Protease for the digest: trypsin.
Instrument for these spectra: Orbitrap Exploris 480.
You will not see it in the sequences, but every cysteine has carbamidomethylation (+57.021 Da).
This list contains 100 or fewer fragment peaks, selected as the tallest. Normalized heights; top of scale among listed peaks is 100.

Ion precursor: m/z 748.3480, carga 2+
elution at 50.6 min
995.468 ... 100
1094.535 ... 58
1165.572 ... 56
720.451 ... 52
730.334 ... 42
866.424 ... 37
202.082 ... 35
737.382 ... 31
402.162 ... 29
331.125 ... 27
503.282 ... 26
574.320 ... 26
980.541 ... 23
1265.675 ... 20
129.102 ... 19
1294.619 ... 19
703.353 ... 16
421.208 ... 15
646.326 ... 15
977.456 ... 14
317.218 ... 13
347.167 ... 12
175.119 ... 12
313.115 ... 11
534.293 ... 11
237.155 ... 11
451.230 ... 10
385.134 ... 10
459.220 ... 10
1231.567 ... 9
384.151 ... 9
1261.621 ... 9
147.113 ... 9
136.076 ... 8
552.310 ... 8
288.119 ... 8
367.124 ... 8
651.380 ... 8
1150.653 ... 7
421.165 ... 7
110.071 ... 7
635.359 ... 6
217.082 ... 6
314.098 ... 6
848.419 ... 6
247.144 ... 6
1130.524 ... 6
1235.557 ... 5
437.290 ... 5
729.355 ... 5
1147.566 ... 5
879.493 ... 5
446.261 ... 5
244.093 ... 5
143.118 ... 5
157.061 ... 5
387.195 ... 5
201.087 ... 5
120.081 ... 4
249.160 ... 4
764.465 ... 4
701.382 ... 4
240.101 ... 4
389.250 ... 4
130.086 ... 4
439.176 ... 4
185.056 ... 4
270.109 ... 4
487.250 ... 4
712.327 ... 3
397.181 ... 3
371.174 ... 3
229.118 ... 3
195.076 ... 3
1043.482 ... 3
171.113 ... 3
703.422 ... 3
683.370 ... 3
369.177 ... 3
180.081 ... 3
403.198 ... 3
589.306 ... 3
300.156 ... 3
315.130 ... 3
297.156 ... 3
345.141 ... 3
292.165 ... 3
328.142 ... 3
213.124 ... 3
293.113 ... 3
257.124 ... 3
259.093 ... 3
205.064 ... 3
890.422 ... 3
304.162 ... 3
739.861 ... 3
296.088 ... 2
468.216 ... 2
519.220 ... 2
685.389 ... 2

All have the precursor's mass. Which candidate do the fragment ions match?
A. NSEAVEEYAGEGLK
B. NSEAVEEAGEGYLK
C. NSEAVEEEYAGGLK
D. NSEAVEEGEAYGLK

A, that is, NSEAVEEYAGEGLK. How many b and y ions does each candidate match? 14 for A, 10 for B, 11 for C and 11 for D.

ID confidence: very high
Assigned peaks:
ion	m/z
y1	147.11
y3	317.22
y4	446.26
y5	503.28
y6	574.32
y7	737.38
y8	866.42
y9	995.47
y10	1094.54
y11	1165.57
y12	1294.62
b2	202.08
b3	331.13
b4	402.16
y1-18	129.10
y1-17	130.09
y8-18	848.42
y9-18	977.46
y11-18	1147.57
b2-17	185.06
b3-18	313.12
b3-17	314.10
b4-18	384.15
b4-17	385.13
int AV-28	143.12
int AV	171.11
int EA	201.09
int SE	217.08
int VE	229.12
int GEG	244.09
int EE	259.09
int SEA-18	270.11
int SEA	288.12
int EY	293.11
int EAV	300.16
int AGEG	315.13
Imm-Y	136.08